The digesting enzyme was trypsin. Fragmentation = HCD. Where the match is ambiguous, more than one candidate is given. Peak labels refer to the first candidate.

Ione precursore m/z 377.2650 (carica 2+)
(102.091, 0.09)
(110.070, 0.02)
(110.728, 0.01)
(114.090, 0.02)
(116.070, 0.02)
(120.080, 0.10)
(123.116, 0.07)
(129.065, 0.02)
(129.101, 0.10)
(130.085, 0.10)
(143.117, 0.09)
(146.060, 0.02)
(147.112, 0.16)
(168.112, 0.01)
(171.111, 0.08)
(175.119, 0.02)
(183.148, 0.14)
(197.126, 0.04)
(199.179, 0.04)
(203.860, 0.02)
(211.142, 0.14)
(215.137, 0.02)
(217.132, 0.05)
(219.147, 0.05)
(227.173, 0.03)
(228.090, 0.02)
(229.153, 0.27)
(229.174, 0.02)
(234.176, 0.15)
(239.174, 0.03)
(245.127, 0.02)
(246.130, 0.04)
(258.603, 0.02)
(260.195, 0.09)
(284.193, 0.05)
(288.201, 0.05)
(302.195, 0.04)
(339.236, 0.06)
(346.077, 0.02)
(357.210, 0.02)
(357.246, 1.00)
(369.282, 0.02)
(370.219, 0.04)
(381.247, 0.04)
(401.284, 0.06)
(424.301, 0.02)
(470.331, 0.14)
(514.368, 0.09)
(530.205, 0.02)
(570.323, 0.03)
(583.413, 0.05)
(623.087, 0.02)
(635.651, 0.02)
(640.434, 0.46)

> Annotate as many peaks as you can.
147.11 = y1; 260.20 = y2; 357.25 = y3; 470.33 = y4; 583.41 = y5; 640.43 = y6; 171.11 = b2; 284.19 = b3; 129.10 = y1-H2O; 130.09 = y1-NH3; 339.24 = y3-H2O; 143.12 = a2; 183.15 = int. IP-CO; 199.18 = int. II-CO; 211.14 = int. IP; 227.17 = int. II; 381.25 = int. GIIP

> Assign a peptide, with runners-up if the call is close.
LGIIPLK, high

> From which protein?
ribose-phosphate diphosphokinase (GXM18_17310, A0ABX6JE95), residues 17 to 23.